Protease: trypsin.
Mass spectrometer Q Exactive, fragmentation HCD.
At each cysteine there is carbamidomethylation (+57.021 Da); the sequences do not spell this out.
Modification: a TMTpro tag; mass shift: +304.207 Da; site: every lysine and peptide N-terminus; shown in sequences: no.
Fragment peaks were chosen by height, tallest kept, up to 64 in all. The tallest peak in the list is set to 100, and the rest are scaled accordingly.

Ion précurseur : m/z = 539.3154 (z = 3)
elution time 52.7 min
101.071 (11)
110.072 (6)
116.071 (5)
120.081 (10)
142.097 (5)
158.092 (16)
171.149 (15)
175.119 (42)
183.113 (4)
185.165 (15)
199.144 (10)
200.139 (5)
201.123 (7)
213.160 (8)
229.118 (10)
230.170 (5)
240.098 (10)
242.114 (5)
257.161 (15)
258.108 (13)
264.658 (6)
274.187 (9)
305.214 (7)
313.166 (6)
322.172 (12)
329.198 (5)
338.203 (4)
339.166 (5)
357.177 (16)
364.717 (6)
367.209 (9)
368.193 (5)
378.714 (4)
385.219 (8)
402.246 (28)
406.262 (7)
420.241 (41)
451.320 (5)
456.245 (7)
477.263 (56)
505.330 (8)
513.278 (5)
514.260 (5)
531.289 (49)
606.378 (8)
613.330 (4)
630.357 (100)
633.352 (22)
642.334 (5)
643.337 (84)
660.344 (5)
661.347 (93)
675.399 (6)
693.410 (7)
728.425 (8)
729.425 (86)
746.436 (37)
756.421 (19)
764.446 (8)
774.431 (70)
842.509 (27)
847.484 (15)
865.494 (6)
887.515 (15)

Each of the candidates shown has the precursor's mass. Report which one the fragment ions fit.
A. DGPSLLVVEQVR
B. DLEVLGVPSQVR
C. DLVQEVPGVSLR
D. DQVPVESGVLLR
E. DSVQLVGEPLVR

(A)

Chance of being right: 99%
Annotation: imm Q (101.071), y1-NH3 (158.092), int. VV-CO (171.149), y1 (175.119), int. SL-H2O (183.113), int. LV-CO (185.165), int. VV (199.144), int. SL (201.123), int. LV (213.160), int. VE (229.118), int. EQ-H2O (240.098), int. GPS (242.114), y2-NH3 (257.161), int. EQ (258.108), y2 (274.187), tag ion (305.214), int. VEQ-H2O (339.166), int. VEQ (357.177), y3-NH3 (385.219), y3 (402.246), b1 (420.241), int. VVEQ (456.245), b2 (477.263), y4-H2O (513.278), y4-NH3 (514.260), y4 (531.289), y5-NH3 (613.330), y5 (630.357), a4 (633.352), b4-H2O (643.337), b4 (661.347), y6 (729.425), a5 (746.436), b5-H2O (756.421), b5 (774.431), y7 (842.509), b6 (887.515)